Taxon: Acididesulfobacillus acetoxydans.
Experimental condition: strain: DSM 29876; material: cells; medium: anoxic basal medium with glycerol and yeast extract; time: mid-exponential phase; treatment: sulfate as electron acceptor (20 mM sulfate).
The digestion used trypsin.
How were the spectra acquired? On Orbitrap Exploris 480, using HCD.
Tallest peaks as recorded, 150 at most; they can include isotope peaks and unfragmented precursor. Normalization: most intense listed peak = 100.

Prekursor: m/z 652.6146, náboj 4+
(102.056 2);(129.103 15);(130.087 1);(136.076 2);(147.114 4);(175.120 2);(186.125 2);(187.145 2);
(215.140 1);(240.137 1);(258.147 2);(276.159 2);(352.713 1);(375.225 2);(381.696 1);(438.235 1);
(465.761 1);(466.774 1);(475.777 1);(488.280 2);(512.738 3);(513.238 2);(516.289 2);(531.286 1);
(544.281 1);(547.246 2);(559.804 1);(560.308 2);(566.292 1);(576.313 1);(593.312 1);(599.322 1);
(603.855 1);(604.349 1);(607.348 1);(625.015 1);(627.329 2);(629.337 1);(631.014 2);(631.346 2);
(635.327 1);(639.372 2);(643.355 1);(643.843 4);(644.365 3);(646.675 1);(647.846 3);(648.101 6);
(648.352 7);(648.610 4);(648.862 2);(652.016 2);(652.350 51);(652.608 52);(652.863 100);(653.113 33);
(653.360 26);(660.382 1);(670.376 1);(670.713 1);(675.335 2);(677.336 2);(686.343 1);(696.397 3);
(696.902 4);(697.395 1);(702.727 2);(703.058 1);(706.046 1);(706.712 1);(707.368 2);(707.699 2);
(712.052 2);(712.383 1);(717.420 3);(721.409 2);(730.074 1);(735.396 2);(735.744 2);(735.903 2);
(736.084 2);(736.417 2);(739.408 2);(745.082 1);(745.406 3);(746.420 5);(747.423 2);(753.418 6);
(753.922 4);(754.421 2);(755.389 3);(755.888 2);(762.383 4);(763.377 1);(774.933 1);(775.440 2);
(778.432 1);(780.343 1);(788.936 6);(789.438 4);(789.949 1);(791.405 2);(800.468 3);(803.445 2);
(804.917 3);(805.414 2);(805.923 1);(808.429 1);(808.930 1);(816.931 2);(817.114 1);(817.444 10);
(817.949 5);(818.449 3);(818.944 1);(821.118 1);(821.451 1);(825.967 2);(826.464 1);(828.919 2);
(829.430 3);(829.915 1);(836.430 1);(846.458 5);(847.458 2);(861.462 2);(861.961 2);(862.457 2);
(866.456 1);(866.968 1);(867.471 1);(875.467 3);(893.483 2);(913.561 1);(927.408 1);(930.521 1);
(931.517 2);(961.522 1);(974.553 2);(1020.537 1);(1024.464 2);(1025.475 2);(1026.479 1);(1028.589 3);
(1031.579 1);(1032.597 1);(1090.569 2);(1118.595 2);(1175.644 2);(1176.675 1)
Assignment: RALEEPLRQIANNAGKEGSVVVEK (secure)
PTMs: none | Formula: C111H191N35O37 | Mass error: +5.9 ppm | Explained intensity: 22% | Bonds covered: 14 of 23 | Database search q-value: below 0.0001 | From protein: Chaperonin GroEL (groEL, A0A8S0XW11) | Residues: 442-465 | Neutral mass: 2606.429 Da | Order not shown by the fragments: R1-E5, P6-I10, S19-V20
Assigned peaks:
- imm. E, 102.06
- y_1-H2O, 129.10
- y_1-NH3, 130.09
- y_1, 147.11
- y_2-H2O, 258.15
- y_2, 276.16
- y_3, 375.23
- y_10(2+), 516.29
- b_5, 599.32
- b_10(2+), 603.86
- b_17(3+), 631.01
- b_17(3+) M+1, 631.35
- b_11(2+), 639.37
- precursor-H2O(4+), 648.10
- precursor-NH3(4+), 648.35
- y_6, 660.38
- y_19(3+), 670.38
- y_19(3+) M+1, 670.71
- b_12(2+), 696.40
- b_12(2+) M+1, 696.90
- b_20(3+), 712.05
- b_20(3+) M+1, 712.38
- y_7, 717.42
- b_21(3+), 745.08
- b_13(2+), 753.42
- b_13(2+) M+1, 753.92
- b_13(2+) M+2, 754.42
- b_14(2+), 788.94
- b_14(2+) M+1, 789.44
- b_15-H2O(2+), 808.43
- b_15-H2O(2+) M+1, 808.93
- b_15(2+), 817.44
- b_15(2+) M+1, 817.95
- b_15(2+) M+2, 818.45
- b_15(2+) M+3, 818.94
- b_23(3+), 821.12
- b_23(3+) M+1, 821.45
- y_8-NH3, 829.43
- y_8, 846.46
- y_8 M+1, 847.46
- y_9, 974.55
- y_10, 1031.58
Likely co-fragmented peptide: TGSIKPHTKFSGEVYVLSKEEGGR, charge 4, m/z 652.35; its peaks: y_1 175.12, y_5 547.25, b_7 721.41, y_7 762.38, y_8 875.47